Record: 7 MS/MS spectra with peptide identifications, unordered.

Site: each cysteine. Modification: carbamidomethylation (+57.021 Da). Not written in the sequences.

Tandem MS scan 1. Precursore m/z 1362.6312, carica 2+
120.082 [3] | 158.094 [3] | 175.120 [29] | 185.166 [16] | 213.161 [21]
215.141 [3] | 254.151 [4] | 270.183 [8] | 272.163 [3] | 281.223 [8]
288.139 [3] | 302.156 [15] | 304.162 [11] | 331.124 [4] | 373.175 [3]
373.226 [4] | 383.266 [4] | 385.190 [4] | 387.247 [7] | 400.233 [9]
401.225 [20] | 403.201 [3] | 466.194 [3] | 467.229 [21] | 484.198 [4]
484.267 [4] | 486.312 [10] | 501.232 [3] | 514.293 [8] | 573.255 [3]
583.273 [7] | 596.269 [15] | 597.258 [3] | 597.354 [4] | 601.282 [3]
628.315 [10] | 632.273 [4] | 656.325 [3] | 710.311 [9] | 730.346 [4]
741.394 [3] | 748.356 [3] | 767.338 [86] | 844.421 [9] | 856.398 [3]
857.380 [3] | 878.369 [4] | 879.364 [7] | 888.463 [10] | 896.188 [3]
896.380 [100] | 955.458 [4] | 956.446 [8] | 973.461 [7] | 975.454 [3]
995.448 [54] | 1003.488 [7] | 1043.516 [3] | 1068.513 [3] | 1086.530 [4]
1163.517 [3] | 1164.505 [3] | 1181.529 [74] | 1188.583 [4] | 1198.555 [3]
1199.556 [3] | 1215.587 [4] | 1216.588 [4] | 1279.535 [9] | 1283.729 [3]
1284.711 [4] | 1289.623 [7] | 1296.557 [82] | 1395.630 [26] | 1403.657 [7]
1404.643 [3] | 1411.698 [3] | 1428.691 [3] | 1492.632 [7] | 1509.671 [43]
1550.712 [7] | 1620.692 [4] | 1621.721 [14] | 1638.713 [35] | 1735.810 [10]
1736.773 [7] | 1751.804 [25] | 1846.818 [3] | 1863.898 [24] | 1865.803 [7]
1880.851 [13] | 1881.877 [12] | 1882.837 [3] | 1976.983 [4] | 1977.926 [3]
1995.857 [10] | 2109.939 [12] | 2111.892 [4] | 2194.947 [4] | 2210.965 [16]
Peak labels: 175.120 y1 +R, 304.162 y2 +E, 467.229 y3 +Y, 596.269 y4 +E, 710.311 y5 +N, 767.338 y6 +G, 896.380 y7 +E, 995.448 y8 +V, 1181.529 y9 +W, 1296.557 y10 +D, 1395.630 y11 +V, 1509.671 y12 +N, 1638.713 y13 +E, 1751.804 y14 +L, 1880.851 y15 +E, 1995.857 y16 +D, 2109.939 y17 +N, 2210.965 y18 +T, 213.161 b2 +VL, 401.225 b4 +MG, 844.421 b8, 973.461 b9 +E, 1215.587 b11 +LE, 1428.691 b13 +NV, 158.094 y1-NH3, 878.369 y7-H2O, 879.364 y7-NH3, 1163.517 y9-H2O, 1164.505 y9-NH3, 1279.535 y10-NH3, 1492.632 y12-NH3, 1620.692 y13-H2O, 597.354 b6-H2O, 955.458 b9-H2O, 956.446 b9-NH3, 1198.555 b11-NH3, 1411.698 b13-NH3, 185.166 a2, 373.226 a4, 215.141 internal-LT, 254.151 internal-GLT-H2O, 272.163 internal-GLT, 302.156 internal-LMG, 331.124 internal-TND, 403.201 internal-MGLT, 1199.556 b11-NH3+i, 1216.588 b11+i
Call: VLMGLTNDELENVDWVEGNEYER
Posterior probability: 99%

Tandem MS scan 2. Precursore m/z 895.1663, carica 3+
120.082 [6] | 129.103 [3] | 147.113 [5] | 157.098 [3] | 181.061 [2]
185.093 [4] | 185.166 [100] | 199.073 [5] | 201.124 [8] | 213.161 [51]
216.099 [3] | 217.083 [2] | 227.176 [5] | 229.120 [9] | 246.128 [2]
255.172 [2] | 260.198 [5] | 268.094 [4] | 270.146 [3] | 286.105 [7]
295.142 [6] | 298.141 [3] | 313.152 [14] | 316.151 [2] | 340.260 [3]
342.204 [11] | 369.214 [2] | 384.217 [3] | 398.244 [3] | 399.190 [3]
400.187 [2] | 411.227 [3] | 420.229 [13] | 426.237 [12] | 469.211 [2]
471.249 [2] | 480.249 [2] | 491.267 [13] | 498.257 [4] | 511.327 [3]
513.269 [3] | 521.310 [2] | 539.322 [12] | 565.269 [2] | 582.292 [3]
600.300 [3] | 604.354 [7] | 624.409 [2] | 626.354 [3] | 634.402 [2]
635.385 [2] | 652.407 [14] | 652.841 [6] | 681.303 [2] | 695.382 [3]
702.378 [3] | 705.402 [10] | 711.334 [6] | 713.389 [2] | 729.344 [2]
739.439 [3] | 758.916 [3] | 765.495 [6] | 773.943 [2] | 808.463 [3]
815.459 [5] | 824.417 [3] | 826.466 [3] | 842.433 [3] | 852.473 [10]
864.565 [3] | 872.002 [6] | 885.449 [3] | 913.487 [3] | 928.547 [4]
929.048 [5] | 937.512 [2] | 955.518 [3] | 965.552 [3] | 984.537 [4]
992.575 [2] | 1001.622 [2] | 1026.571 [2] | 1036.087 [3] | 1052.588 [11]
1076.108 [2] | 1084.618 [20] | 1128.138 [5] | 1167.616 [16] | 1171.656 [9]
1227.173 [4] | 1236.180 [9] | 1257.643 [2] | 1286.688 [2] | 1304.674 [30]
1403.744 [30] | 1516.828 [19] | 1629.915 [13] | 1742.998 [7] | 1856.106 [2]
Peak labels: 147.113 y1 +K, 260.198 y2 +I, 420.229 y3 +C, 491.267 y4 +A, 604.354 y5 +L, 705.402 y6 +T, 852.473 y7 +F, 965.552 y8 +L, 1052.588 y9 +S, 1167.616 y10 +D, 1304.674 y11 +H, 652.841 y11^2, 1403.744 y12 +V, 702.378 y12^2, 1516.828 y13 +I, 758.916 y13^2, 1629.915 y14 +L, 815.459 y14^2, 1742.998 y15 +L, 872.002 y15^2, 928.547 y16^2 +L, 992.575 y17^2 +Q, 1036.087 y18^2 +S, 1084.618 y19^2 +P, 1128.138 y20^2 +S, 1171.656 y21^2 +S, 1236.180 y22^2 +E, 213.161 b2 +LV, 342.204 b3 +E, 129.103 y1-H2O, 1076.108 y19-NH3^2, 1227.173 y22-H2O^2, 411.227 b4-H2O, 498.257 b5-H2O, 185.166 a2, 157.098 internal-SP-CO, 185.093 internal-SP, 199.073 internal-ES-H2O, 201.124 internal-SL, 216.099 internal-SQ, 217.083 internal-ES, 227.176 internal-LL, 229.120 internal-VE, 295.142 internal-PSQ-H2O, 298.141 internal-VES-H2O, 313.152 internal-PSQ, 316.151 internal-VES, 340.260 internal-LLL, 400.187 internal-SPSQ, 426.237 internal-PSQL, 539.322 internal-PSQLL, 652.407 internal-PSQLLL, 120.082 imm F, 929.048 y16^2+i
Call: LVESSPSQLLLIVHDSLFTLACIK
Posterior probability: 99%

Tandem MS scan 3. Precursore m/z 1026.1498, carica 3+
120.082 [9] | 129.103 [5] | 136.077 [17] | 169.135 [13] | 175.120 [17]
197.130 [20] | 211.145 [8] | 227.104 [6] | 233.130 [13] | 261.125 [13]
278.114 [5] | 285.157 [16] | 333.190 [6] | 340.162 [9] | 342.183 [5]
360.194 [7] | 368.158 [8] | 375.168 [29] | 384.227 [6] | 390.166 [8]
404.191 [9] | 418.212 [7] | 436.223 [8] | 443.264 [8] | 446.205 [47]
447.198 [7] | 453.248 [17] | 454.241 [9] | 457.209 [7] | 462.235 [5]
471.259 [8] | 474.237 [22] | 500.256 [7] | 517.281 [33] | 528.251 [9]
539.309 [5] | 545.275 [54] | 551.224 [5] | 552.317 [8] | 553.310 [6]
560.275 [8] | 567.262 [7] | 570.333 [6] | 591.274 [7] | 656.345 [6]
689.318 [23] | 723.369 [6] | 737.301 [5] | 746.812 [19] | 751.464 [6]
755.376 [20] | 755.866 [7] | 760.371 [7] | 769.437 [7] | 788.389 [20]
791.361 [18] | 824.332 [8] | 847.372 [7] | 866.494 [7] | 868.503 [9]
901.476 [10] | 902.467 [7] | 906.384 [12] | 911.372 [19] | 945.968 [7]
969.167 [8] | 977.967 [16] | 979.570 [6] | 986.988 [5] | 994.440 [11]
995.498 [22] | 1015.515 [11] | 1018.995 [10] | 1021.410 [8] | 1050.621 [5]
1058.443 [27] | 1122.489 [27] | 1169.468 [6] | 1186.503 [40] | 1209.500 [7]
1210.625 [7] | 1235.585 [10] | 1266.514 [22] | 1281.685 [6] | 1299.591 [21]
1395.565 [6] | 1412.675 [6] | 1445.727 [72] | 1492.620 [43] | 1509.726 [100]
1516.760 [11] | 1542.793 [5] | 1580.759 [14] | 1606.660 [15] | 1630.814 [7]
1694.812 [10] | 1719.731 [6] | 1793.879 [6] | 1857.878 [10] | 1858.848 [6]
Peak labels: 175.120 y1 +R, 333.190 y3 +AS, 462.235 y4 +E, 591.274 y5 +E, 791.361 y7 +AE, 906.384 y8 +D, 1021.410 y9 +D, 1209.500 y11 +ST, 1266.514 y12 +G, 1395.565 y13 +E, 1492.620 y14 +P, 746.812 y14^2, 1606.660 y15 +N, 1719.731 y16 +I, 471.259 b5, 570.333 b6 +V, 340.162 b4-H2O, 453.248 b5-H2O, 454.241 b5-NH3, 552.317 b6-H2O, 553.310 b6-NH3, 1793.879 b17-NH3, 443.264 a5, 136.077 imm Y
Call: SVNGLVPYEGLEVINPEGSTDDAEEEASR
Posterior probability: 99%

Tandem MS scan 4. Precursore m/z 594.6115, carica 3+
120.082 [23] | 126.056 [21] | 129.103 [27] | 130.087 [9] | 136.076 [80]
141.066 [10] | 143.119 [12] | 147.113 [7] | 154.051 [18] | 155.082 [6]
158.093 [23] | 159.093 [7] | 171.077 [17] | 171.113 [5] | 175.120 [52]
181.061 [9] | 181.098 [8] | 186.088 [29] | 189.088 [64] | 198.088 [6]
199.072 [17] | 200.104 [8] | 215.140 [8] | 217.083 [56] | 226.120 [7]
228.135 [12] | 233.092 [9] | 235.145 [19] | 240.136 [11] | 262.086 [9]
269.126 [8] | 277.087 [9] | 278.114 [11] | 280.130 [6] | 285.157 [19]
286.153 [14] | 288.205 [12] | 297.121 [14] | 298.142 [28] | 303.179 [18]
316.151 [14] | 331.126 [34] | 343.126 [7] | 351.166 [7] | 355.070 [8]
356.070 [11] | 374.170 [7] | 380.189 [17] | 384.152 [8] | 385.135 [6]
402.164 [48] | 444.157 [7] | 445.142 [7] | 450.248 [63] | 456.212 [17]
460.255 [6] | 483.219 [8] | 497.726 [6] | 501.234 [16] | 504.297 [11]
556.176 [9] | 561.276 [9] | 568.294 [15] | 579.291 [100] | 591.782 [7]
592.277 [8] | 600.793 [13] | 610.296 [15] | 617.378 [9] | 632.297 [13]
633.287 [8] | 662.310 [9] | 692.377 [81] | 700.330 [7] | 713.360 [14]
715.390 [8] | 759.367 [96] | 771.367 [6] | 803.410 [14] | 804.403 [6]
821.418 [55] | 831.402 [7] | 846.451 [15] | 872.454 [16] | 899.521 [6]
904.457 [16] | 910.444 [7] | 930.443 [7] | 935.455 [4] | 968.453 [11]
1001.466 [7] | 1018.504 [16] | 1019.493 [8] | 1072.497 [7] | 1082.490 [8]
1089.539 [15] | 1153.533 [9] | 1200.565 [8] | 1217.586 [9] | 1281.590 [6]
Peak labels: 175.120 y1 +R, 303.179 y2 +Q, 450.248 y3 +F, 579.291 y4 +E, 692.377 y5 +L, 821.418 y6 +E, 968.453 y7 +M[+15.9949], 1082.490 y8 +N, 1153.533 y9 +A, 1281.590 y10 +Q, 217.083 b2 +SE, 331.126 b3 +N, 402.164 b4 +A, 501.234 b5 +V, 700.330 b7 +QA, 158.093 y1-NH3, 286.153 y2-NH3, 561.276 y4-H2O, 803.410 y6-H2O, 904.457 y7-CH4SO, 1018.504 y8-CH4SO, 1089.539 y9-CH4SO, 632.297 y10-H2O^2, 199.072 b2-H2O, 384.152 b4-H2O, 385.135 b4-NH3, 483.219 b5-H2O, 189.088 a2, 374.170 a4, 143.119 internal-AV-CO, 171.113 internal-AV, 186.088 internal-NA, 200.104 internal-QA, 228.135 internal-VQ, 262.086 internal-NM[+15.9949], 277.087 internal-M[+15.9949]E, 285.157 internal-NAV, 120.082 imm F
Call: SENAVQANM[+15.9949]ELEFQR
Posterior probability: 99%

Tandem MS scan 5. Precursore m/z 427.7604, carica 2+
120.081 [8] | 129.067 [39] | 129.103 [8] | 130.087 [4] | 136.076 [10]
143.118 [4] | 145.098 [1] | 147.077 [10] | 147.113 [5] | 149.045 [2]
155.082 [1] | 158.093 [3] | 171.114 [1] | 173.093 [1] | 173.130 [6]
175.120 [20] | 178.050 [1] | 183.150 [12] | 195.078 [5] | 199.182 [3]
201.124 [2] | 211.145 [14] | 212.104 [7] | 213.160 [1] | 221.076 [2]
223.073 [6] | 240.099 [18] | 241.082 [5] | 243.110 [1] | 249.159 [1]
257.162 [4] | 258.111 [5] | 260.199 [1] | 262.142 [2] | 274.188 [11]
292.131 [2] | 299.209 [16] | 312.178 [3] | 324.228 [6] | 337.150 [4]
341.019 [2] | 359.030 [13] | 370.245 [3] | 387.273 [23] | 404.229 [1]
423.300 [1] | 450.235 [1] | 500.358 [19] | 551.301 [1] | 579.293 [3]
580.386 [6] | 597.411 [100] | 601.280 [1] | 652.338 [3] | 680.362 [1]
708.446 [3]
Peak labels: 175.120 y1 +R, 274.188 y2 +V, 387.273 y3 +I, 500.358 y4 +L, 597.411 y5 +P, 299.209 y5^2, 258.111 b2 +EQ, 158.093 y1-NH3, 257.162 y2-NH3, 370.245 y3-NH3, 580.386 y5-NH3, 708.446 y6-NH3, 240.099 b2-H2O, 241.082 b2-NH3, 337.150 b3-H2O, 450.235 b4-H2O, 183.150 internal-PL-CO, 211.145 internal-PL, 213.160 internal-IV, 324.228 internal-PLI, 423.300 internal-PLIV
Call: EQPLIVR
Posterior probability: 99%

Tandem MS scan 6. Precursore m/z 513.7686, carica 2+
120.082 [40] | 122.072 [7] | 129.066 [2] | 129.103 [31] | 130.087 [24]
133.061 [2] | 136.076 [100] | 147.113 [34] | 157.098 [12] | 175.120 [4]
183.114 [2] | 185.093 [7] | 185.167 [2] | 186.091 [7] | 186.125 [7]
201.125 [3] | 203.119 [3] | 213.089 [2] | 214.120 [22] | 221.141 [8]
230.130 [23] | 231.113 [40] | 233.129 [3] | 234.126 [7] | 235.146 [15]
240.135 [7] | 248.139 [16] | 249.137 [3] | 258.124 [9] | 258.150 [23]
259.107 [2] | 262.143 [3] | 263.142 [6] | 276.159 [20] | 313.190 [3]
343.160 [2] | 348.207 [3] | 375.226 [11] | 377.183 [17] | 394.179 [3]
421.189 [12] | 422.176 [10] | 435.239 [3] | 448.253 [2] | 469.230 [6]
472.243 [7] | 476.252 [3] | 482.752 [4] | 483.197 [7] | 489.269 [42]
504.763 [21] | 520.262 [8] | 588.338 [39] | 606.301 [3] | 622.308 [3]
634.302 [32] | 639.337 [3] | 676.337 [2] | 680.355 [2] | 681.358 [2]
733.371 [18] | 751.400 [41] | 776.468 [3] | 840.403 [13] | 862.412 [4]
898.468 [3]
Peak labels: 147.113 y1 +K, 276.159 y2 +E, 375.226 y3 +V, 489.269 y4 +N, 588.338 y5 +V, 751.400 y6 +Y, 898.468 y7 +F, 129.103 y1-H2O, 130.087 y1-NH3, 258.150 y2-H2O, 472.243 y4-NH3, 258.124 b2-H2O, 259.107 b2-NH3, 421.189 b3-H2O, 422.176 b3-NH3, 520.262 b4-H2O, 634.302 b5-H2O, 733.371 b6-H2O, 862.412 b7-H2O, 248.139 a2, 504.763 precursor-H2O^2, 186.125 internal-VN-CO, 214.120 internal-VN, 235.146 internal-YV-CO, 263.142 internal-YV, 313.190 internal-VNV, 343.160 internal-NVE, 377.183 internal-YVN, 476.252 internal-YVNV, 120.082 imm F, 136.076 imm Y
Call: QFYVNVEK
Posterior probability: 99%

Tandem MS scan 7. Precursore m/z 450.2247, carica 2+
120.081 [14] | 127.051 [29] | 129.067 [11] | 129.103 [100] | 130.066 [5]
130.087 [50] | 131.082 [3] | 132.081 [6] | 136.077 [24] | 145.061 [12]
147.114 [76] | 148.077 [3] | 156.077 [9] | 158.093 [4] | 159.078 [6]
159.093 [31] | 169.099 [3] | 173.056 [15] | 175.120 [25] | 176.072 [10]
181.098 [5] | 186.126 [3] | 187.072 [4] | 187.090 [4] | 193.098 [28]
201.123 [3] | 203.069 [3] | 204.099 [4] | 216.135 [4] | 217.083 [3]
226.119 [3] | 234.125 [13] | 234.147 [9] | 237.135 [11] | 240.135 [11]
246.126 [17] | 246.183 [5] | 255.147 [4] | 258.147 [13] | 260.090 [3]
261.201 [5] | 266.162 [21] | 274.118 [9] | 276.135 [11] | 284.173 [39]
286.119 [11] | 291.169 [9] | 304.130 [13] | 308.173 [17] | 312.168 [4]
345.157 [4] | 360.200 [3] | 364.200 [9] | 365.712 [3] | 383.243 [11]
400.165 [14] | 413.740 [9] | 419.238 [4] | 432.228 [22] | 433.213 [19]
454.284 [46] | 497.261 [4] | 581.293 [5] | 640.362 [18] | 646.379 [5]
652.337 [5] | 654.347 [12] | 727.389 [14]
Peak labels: 147.114 y1 +K, 284.173 y2 +H, 383.243 y3 +V, 454.284 y4 +A, 640.362 y5 +W, 727.389 y6 +S, 364.200 y6^2, 173.056 b2 +GD, 260.090 b3 +S, 129.103 y1-H2O, 130.087 y1-NH3, 266.162 y2-H2O, 312.168 y5-NH3^2, 145.061 a2, 308.173 internal-AVH, 345.157 internal-SWA, 159.093 imm W
Call: GDSWAVHK
Posterior probability: 99%

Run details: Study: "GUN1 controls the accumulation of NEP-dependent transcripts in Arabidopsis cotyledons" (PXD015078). Sample source (organism): Arabidopsis thaliana. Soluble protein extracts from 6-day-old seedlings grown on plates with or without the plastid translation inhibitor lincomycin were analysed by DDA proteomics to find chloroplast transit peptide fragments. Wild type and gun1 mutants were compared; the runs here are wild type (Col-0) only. Proteins were proteolysed with trypsin. Acquired on Q Exactive.